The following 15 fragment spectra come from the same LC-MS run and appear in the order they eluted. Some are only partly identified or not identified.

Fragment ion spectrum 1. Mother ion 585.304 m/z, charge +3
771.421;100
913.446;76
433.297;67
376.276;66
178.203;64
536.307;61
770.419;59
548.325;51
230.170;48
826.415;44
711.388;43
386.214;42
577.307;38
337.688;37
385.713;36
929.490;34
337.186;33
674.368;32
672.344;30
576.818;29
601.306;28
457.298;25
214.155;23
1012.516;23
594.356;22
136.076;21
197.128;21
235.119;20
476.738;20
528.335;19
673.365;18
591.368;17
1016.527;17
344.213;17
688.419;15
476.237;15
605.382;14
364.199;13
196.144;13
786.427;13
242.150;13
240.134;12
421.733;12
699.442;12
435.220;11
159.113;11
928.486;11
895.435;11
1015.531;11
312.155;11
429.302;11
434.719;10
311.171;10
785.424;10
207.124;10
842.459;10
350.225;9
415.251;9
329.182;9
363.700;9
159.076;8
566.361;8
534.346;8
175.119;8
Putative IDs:
#1 (+229.16)-NIHC(+57.02)NTIAPNAGSR - secure
Peak identities: 175.119: y1, 230.170: intact tag, 344.213: b1, 429.302: a2, 434.719: b5²⁺, 435.220: b5²⁺ iso1, 457.298: b2, 476.237: b6-H2O²⁺, 566.361: a3, 577.307: b8²⁺, 594.356: b3, 601.306: y6, 672.344: y7, 785.424: y8

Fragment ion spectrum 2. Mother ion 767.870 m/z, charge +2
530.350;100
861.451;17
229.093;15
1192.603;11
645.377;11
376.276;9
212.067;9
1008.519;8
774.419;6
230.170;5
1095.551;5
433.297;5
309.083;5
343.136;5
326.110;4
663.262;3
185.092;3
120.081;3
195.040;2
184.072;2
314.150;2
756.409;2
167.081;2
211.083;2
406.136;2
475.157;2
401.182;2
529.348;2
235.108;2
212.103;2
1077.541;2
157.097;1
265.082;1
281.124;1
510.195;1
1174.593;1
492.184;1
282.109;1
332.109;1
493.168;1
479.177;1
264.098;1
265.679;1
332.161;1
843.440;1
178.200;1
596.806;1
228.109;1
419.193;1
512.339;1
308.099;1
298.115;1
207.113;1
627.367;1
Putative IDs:
#1 NNNPSFSEDPGK(+229.16) - secure
Peak identities: 120.081: imm(F), 157.097: int. PS-CO, 167.081: int. PS-H2O, 185.092: int. PS, 207.113: int. SF-CO, 211.083: b2-H2O, 212.067: b2-NH3, 212.103: int. NP, 229.093: b2, 230.170: intact tag, 235.108: int. SF, 314.150: int. PSF-H2O, 326.110: b3-NH3, 332.109: int. SED, 332.161: int. PSF, 343.136: b3, 376.276: y1, 419.193: int. PSFS, 433.297: y2, 479.177: int. FSED, 510.195: b5-NH3, 512.339: y3-H2O, 530.350: y3, 596.806: y9²⁺, 627.367: y4-H2O, 645.377: y4, 663.262: int. PSFSED, 756.409: y5-H2O, 774.419: y5, 843.440: y6-H2O, 861.451: y6, 1008.519: y7, 1077.541: y8-H2O, 1095.551: y8, 1174.593: y9-H2O, 1192.603: y9

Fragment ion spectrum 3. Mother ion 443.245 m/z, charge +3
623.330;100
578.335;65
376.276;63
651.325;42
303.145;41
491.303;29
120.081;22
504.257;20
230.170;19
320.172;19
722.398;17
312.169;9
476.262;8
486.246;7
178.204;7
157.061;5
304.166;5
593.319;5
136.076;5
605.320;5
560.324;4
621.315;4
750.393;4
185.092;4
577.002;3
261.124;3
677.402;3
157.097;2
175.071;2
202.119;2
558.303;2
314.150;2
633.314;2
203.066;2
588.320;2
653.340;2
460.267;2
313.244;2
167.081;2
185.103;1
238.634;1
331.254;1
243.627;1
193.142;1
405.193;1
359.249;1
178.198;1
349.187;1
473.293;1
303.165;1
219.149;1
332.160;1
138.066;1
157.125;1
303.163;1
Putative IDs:
#1 YRPSFVSDK(+229.16) - secure
Peak identities: 120.081: imm(F), 136.076: imm(Y), 157.097: int. PS-CO, 167.081: int. PS-H2O, 175.071: int. SD-CO, 185.092: int. PS, 203.066: int. SD, 230.170: intact tag, 243.627: b4-H2O²⁺, 303.145: b2-NH3, 314.150: int. PSF-H2O, 320.172: b2, 332.160: int. PSF, 359.249: y1-NH3, 376.276: y1, 473.293: y2-H2O, 476.262: a4, 486.246: b4-H2O, 491.303: y2, 504.257: b4, 560.324: y3-H2O, 578.335: y3, 623.330: a5, 633.314: b5-H2O, 651.325: b5, 677.402: y4, 722.398: a6, 750.393: b6

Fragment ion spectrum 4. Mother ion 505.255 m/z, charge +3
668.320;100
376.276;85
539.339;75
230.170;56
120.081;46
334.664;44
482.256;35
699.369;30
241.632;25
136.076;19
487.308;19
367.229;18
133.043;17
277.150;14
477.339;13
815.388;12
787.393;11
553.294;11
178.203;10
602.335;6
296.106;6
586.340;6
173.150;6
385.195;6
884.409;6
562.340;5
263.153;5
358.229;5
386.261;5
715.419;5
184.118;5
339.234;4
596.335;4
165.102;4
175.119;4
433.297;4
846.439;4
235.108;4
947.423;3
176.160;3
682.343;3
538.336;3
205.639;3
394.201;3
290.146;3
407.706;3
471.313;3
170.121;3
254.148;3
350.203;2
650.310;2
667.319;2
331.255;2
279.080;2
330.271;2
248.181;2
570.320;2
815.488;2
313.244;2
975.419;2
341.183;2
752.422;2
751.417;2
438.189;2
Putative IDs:
#1 (+229.16)-HN(+0.98)ADFC(+57.02)YK(+229.16) - secure
Peak identities: 120.081: imm(F), 133.043: imm(C(cam)), 136.076: imm(Y), 184.118: b1²⁺, 230.170: intact tag, 241.632: b2²⁺, 277.150: b3²⁺, 334.664: b4²⁺, 339.234: a1, 367.229: b1, 376.276: y1, 482.256: b2, 539.339: y2, 553.294: b3, 650.310: b4-H2O, 668.320: b4, 682.343: y3-NH3, 699.369: y3, 787.393: a5, 815.388: b5, 846.439: y4, 947.423: a6, 975.419: b6

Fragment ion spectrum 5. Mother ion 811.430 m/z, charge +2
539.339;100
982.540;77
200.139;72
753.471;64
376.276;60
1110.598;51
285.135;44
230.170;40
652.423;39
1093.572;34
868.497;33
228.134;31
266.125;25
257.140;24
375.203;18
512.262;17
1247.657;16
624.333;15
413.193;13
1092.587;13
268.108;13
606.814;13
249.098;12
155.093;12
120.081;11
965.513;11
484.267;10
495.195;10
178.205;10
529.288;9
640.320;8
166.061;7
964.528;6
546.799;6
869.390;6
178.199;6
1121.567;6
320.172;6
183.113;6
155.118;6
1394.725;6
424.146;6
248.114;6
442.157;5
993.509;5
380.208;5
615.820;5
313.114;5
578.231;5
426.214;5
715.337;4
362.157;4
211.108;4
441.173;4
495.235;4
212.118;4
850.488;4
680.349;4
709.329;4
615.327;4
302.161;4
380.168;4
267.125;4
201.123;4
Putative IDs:
#1 NIFHQNDTIYK(+229.16) - secure
Peak identities: 120.081: imm(F), 200.139: a2, 211.108: b2-NH3, 228.134: b2, 230.170: intact tag, 257.140: int. FH-CO, 266.125: int. HQ, 285.135: int. FH, 375.203: b3, 376.276: y1, 380.168: int. HQN, 413.193: int. FHQ, 484.267: a4, 495.195: int. HQND, 495.235: b4-NH3, 512.262: b4, 539.339: y2, 546.799: y7-H2O²⁺, 615.327: y8-H2O²⁺, 615.820: y8-NH3²⁺, 624.333: y8²⁺, 640.320: b5, 652.423: y3, 753.471: y4, 850.488: y5-H2O, 868.497: y5, 869.390: b7, 964.528: y6-H2O, 965.513: y6-NH3, 982.540: y6, 1092.587: y7-H2O, 1093.572: y7-NH3, 1110.598: y7, 1247.657: y8, 1394.725: y9

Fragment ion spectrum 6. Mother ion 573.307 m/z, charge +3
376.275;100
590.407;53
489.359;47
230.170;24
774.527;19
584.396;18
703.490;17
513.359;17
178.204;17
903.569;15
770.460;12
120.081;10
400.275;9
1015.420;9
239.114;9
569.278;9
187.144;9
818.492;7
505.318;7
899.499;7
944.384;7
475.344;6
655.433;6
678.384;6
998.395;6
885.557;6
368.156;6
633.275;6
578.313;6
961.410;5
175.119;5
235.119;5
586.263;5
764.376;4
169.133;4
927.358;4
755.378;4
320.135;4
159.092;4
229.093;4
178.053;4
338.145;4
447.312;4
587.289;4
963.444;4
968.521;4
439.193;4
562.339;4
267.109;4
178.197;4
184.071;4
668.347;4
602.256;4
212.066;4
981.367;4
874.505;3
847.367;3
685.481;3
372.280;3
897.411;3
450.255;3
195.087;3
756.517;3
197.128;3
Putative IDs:
#1 GGNNSFTHEALTLK(+229.16) - secure
Peak identities: 120.081: imm(F), 212.066: b3-NH3, 229.093: b3, 230.170: intact tag, 239.114: int. TH, 267.109: int. HE, 320.135: int. HEA-H2O, 338.145: int. HEA, 368.156: int. THE, 376.275: y1, 439.193: int. THEA, 489.359: y2, 562.339: y8-H2O²⁺, 590.407: y3, 685.481: y4-H2O, 703.490: y4, 756.517: y5-H2O, 774.527: y5, 885.557: y6-H2O, 903.569: y6, 927.358: b9-NH3, 944.384: b9, 998.395: b10-NH3, 1015.420: b10

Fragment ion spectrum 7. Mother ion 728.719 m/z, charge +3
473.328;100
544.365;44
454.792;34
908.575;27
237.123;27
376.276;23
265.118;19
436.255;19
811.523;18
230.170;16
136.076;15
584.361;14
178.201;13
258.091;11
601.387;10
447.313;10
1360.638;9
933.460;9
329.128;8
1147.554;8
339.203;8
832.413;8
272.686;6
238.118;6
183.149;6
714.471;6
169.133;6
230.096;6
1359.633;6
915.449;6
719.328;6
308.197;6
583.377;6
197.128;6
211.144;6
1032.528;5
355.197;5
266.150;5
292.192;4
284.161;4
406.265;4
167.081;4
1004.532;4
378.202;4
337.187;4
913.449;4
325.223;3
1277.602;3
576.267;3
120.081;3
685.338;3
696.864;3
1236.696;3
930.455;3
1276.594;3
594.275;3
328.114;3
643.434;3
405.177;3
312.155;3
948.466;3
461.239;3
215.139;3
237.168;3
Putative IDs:
#1 TYITDPVSAPC(+57.02)APPLQPK(+229.16) - probable
Peak identities: 136.076: imm(Y), 169.133: int. PV-CO, 183.149: int. PL-CO, 197.128: int. PV, 211.144: int. PL, 215.139: int. IT, 230.096: int. PC(+57.02)-CO, 230.170: intact tag, 237.123: a2, 237.168: y2²⁺, 258.091: int. PC(+57.02), 265.118: b2, 266.150: int. APP, 284.161: int. PVS, 308.197: int. PPL, 312.155: int. DPV, 329.128: int. APC(+57.02), 339.203: int. PLQ, 355.197: int. PVSA, 376.276: y1, 378.202: b3, 406.265: y5²⁺, 436.255: int. PPLQ, 454.792: y6²⁺, 461.239: b4-H2O, 473.328: y2, 576.267: b5-H2O, 583.377: y3-H2O, 584.361: y3-NH3, 594.275: b5, 601.387: y3, 714.471: y4, 811.523: y5, 908.575: y6, 930.455: b9-H2O, 948.466: b9, 1236.696: y9, 1276.594: b12, 1277.602: b12 iso1

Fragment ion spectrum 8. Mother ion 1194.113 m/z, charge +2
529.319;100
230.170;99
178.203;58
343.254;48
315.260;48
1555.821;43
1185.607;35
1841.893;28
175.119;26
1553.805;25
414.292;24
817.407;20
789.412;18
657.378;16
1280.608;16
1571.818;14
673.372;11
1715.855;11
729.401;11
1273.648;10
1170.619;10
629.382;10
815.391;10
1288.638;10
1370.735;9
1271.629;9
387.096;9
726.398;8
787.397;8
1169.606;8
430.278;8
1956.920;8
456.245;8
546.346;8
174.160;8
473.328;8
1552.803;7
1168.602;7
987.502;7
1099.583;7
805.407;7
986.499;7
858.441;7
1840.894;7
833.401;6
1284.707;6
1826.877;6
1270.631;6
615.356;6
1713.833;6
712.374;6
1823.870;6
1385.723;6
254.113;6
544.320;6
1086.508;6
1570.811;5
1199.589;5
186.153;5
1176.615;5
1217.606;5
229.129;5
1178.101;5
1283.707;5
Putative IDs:
#1 (+229.16)-IADQC(+57.02)P(+15.99)SSLAIQENANALAR - favoured
Peak identities: 175.119: y1, 229.129: y2-NH3, 230.170: intact tag, 315.260: a1, 343.254: b1, 414.292: b2, 430.278: y4, 529.319: b3, 544.320: y5, 615.356: y6, 629.382: a4, 657.378: b4, 712.374: y7-NH3, 729.401: y7, 789.412: a5, 817.407: b5, 858.441: y8, 986.499: y9, 987.502: y9 iso1, 1086.508: b8-H2O, 1099.583: y10, 1170.619: y11, 1185.607: parent-NH3²⁺, 1199.589: b9-H2O, 1217.606: b9, 1270.631: b10-H2O, 1271.629: b10-H2O iso1, 1283.707: y12, 1284.707: y12 iso1, 1288.638: b10, 1370.735: y13, 1552.803: y15-H2O, 1553.805: y15-NH3, 1570.811: y15, 1713.833: y16-NH3, 1826.877: b15-NH3, 1840.894: y17-H2O, 1841.893: y17-NH3, 1956.920: y18-NH3

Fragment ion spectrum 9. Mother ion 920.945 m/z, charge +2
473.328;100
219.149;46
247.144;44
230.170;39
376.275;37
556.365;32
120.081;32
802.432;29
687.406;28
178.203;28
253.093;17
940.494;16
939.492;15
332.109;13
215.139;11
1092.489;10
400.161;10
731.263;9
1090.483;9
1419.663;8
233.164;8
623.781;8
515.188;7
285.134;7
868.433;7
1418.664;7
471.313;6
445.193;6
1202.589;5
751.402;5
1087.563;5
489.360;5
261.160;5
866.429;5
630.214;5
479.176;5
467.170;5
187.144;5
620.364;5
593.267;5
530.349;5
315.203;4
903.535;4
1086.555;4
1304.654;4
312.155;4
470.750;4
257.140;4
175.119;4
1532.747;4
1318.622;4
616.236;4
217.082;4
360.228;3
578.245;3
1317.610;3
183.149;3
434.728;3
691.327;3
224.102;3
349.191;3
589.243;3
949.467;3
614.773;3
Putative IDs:
#1 VFITDDFHDMM(+15.99)PK(+229.16) - probable
#2 VFITDDFHDM(+15.99)MPK(+229.16) - outside chance
Same sequence; the site is what is uncertain.
Peak identities, taking the likeliest candidate: 120.081: imm(F), 219.149: a2, 230.170: intact tag, 247.144: b2, 332.109: int. TDD, 360.228: b3, 376.275: y1, 400.161: int. DFH, 445.193: int. ITDD, 473.328: y2, 479.176: int. TDDF, 515.188: int. DDFH, 556.365: y3-CH4SO, 620.364: y3, 687.406: y4-CH4SO, 691.327: b6, 751.402: y4, 802.432: y5-CH4SO, 866.429: y5, 939.492: y6-CH4SO, 940.494: y6-CH4SO iso1, 1086.555: y7-CH4SO, 1087.563: y7-CH4SO iso1, 1090.483: b9

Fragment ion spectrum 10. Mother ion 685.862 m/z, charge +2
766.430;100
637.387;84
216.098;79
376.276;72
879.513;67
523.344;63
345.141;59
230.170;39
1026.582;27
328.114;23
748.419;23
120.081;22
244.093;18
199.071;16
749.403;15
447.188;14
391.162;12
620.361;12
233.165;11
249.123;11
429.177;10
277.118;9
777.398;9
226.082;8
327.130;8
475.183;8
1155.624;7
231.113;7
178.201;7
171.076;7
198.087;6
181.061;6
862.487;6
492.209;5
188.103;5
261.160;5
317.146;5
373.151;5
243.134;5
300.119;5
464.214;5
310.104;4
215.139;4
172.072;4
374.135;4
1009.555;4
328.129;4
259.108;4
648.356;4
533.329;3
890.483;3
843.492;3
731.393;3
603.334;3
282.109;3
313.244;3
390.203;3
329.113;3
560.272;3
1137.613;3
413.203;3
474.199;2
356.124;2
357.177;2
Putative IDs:
#1 TNEFLENFK(+229.16) - secure
Peak identities: 120.081: imm(F), 188.103: a2, 198.087: b2-H2O, 199.071: b2-NH3, 215.139: int. LE-CO, 216.098: b2, 226.082: int. NE-H2O, 230.170: intact tag, 233.165: int. FL-CO, 243.134: int. LE, 244.093: int. NE, 249.123: int. EF-CO, 259.108: int. EF-H2O, 261.160: int. FL, 277.118: int. EF, 317.146: a3, 327.130: b3-H2O, 328.114: b3-NH3, 345.141: b3, 357.177: int. LEN, 373.151: int. NEF-H2O, 376.276: y1, 390.203: int. EFL, 391.162: int. NEF, 464.214: a4, 474.199: b4-H2O, 475.183: b4-NH3, 492.209: b4, 523.344: y2, 620.361: y3-NH3, 637.387: y3, 748.419: y4-H2O, 749.403: y4-NH3, 766.430: y4, 862.487: y5-NH3, 879.513: y5, 1009.555: y6-NH3, 1026.582: y6, 1137.613: y7-H2O, 1155.624: y7

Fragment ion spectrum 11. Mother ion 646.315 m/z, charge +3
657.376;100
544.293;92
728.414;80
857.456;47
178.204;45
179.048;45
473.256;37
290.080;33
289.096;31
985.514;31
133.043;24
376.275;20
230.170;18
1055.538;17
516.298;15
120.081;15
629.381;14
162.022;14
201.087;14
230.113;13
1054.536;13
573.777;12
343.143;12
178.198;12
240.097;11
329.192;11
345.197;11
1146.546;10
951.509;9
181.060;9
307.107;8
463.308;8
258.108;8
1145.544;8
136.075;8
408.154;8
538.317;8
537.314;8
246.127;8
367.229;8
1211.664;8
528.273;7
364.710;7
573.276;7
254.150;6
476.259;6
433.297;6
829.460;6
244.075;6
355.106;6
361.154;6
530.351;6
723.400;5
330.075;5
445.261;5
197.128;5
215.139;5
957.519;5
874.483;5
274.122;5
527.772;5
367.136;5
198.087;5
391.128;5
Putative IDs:
#1 (+229.16)-DQALAEQC(+57.02)LSALTQC(+57.02) - secure
Peak identities: 133.043: imm(C(cam)), 179.048: y1, 197.128: int. LT-H2O, 201.087: int. AE, 215.139: int. LT, 230.113: int. TQ, 230.170: intact tag, 240.097: int. EQ-H2O, 246.127: int. C(+57.02)L-CO, 258.108: int. EQ, 274.122: int. C(+57.02)L, 289.096: y2-H2O, 290.080: y2-NH3, 307.107: y2, 343.143: int. C(+57.02)LS-H2O, 345.197: b1, 361.154: int. C(+57.02)LS, 391.128: y3-NH3, 408.154: y3, 445.261: a2, 473.256: b2, 516.298: a3, 544.293: b3, 629.381: a4, 657.376: b4, 728.414: b5, 829.460: a6, 857.456: b6, 957.519: a7, 985.514: b7, 1145.544: b8, 1146.546: b8 iso1

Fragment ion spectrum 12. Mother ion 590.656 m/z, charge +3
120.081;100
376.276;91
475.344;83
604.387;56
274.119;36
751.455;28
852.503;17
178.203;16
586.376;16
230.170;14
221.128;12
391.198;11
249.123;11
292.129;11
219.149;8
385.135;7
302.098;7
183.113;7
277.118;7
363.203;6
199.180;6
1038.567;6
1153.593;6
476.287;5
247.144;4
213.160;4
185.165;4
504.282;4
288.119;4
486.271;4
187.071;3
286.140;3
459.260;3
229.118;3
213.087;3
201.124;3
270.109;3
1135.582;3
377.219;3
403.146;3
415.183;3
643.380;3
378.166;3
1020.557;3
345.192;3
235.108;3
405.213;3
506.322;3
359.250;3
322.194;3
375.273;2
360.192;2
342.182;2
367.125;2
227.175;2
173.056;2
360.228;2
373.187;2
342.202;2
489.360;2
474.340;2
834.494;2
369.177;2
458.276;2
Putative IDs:
#1 GSFVLLDGETFEVK(+229.16) - secure
Peak identities: 120.081: imm(F), 173.056: int. DG, 185.165: int. VL-CO, 187.071: int. GE, 199.180: int. LL-CO, 201.124: int. LD-CO, 213.160: int. VL, 219.149: int. FV-CO, 221.128: int. TF-CO, 227.175: int. LL, 229.118: int. LD, 230.170: intact tag, 235.108: int. SF, 247.144: int. FV, 249.123: int. TF, 270.109: int. GET-H2O, 274.119: b3-H2O, 277.118: int. FE, 286.140: int. LDG, 288.119: int. GET, 292.129: b3, 302.098: int. DGE, 342.202: int. LLD, 359.250: y1-NH3, 360.228: int. FVL, 363.203: a4, 373.187: b4-H2O, 376.276: y1, 378.166: int. ETF, 391.198: b4, 403.146: int. DGET, 415.183: int. LDGE, 475.344: y2, 476.287: a5, 486.271: b5-H2O, 504.282: b5, 586.376: y3-H2O, 604.387: y3, 751.455: y4, 834.494: y5-H2O, 852.503: y5, 1020.557: y7-H2O, 1038.567: y7, 1135.582: y8-H2O, 1153.593: y8

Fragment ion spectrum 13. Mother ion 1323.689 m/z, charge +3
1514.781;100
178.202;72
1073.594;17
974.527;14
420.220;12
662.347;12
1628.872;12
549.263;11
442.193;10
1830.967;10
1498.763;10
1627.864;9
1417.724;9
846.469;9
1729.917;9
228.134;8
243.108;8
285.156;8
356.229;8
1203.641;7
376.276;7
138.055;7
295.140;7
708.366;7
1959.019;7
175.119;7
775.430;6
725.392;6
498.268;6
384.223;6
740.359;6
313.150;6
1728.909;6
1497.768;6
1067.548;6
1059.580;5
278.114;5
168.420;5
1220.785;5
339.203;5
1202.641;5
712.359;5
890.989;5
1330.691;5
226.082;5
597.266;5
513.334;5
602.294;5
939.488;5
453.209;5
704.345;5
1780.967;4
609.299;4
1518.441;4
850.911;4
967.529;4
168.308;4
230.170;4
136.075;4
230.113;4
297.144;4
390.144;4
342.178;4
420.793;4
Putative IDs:
#1 (+229.16)-GVQNVDVQLENQM(+15.99)VLVQTTLPSQEVQALLESTGR - probable
Peak identities: 175.119: y1, 230.170: intact tag, 295.140: int. PSQ-H2O, 313.150: int. PSQ, 342.178: int. VQN, 390.144: int. NQM(+15.99), 420.220: y4, 442.193: int. PSQE, 549.263: y5, 662.347: y6, 775.430: y7, 846.469: y8, 974.527: y9, 1073.594: y10, 1202.641: y11, 1203.641: y11 iso1, 1330.691: y12, 1417.724: y13, 1514.781: y14, 1627.864: y15, 1628.872: y15 iso1, 1728.909: y16, 1729.917: y16 iso1

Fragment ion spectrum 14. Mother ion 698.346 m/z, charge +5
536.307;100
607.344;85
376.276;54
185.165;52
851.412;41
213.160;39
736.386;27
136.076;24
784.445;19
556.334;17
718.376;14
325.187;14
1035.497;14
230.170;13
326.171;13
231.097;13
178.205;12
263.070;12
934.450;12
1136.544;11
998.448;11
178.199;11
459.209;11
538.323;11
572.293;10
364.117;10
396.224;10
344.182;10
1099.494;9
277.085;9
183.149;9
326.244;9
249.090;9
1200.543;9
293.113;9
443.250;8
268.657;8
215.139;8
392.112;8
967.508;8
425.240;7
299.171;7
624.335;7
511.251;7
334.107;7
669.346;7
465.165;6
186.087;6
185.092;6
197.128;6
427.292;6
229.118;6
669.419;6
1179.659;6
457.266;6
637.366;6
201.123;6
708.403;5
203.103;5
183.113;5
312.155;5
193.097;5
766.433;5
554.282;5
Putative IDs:
#1 (+229.16)-ITEIDPINALQAAMEGYEVTTM(+15.99)DEAC(+57.02)K(+229.16) - probable
Peak identities: 136.076: imm(Y), 183.113: int. VT-H2O, 185.092: int. TT-H2O, 186.087: int. NA, 201.123: int. VT, 203.103: int. TT, 229.118: int. ID, 230.170: intact tag, 231.097: int. TE, 249.090: int. TM(+15.99), 263.070: int. M(+15.99)D, 268.657: y2²⁺, 293.113: int. YE, 299.171: int. INA, 325.187: int. PIN, 326.171: int. IDP, 344.182: int. TEI, 364.117: int. TM(+15.99)D, 376.276: y1, 392.112: int. M(+15.99)DE, 396.224: int. PINA, 459.209: int. TEID, 465.165: int. TTM(+15.99)D, 536.307: y2, 607.344: y3, 637.366: int. PINALQ, 718.376: y4-H2O, 736.386: y4, 851.412: y5, 934.450: y6-CH4SO, 998.448: y6, 1035.497: y7-CH4SO, 1099.494: y7, 1136.544: y8-CH4SO, 1200.543: y8

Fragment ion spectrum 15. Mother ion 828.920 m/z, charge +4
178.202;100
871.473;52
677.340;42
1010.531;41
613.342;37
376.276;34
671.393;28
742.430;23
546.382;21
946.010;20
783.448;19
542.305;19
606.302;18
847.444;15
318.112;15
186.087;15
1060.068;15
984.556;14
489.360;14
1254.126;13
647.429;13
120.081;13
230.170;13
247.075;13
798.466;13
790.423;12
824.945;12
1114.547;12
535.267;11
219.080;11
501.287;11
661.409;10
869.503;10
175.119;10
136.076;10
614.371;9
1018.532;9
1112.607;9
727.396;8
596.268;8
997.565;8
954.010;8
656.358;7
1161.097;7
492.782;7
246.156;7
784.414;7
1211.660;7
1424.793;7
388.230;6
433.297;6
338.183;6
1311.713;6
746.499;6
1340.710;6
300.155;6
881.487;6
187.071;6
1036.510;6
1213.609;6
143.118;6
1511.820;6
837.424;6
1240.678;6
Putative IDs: no peptide assigned

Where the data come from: Origin (species): Mus musculus. Conditions of this sample: run type: fraction series; material: liver; genotype: Hlcs floxed; time: 24 h fasted; tmt mix: eGFP-injected control and iCre-injected Hlcs liver knockout; fraction: 15. Cleaved with trypsin. The measurements used Orbitrap Fusion Lumos as the mass spectrometer and HCD for fragmentation.